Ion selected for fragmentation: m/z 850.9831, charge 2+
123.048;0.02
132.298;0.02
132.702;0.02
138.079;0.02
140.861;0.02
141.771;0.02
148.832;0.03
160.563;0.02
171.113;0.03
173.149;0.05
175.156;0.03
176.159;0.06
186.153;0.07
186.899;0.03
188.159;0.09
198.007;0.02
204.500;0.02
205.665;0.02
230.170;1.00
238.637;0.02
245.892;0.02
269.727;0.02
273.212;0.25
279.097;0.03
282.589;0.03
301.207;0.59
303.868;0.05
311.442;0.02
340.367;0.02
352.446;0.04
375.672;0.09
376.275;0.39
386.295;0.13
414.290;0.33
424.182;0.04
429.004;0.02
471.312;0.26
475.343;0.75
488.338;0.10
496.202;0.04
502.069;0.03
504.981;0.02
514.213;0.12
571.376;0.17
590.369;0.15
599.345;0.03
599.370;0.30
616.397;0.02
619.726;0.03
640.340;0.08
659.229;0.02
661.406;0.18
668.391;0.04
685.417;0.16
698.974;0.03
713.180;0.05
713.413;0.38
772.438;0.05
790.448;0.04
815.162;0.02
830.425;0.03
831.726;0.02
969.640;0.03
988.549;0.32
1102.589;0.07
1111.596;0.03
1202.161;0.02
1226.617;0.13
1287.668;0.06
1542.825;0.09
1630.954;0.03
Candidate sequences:
- (tmt)-ALGQNPTEADVK(tmt), 99%
Calculated monoisotopic mass: 1699.9510 Da | Error: +0.4 ppm | Bonds covered: 10 of 11 | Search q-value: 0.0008 | Precursor neutral mass: 1699.952 Da | Residues the ladder does not order: P6-T7
Labelled peaks:
376.275 → y1
475.343 → y2
590.369 → y3
661.406 → y4
790.448 → y5
988.549 → y7
1102.589 → y8
1287.668 → y10
301.207 → b1
414.290 → b2
471.312 → b3
599.370 → b4
713.413 → b5
1111.596 → b9
1226.617 → b10
772.438 → y5-H2O
273.212 → a1
386.295 → a2
571.376 → a4
685.417 → a5
171.113 → internal LG
514.213 → internal PTEAD
230.170 → intact tag

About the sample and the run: Proteolytic enzyme: trypsin. Measured on Q Exactive HF. Where isotope peaks gave a fragment's charge, it was converted to its singly charged m/z.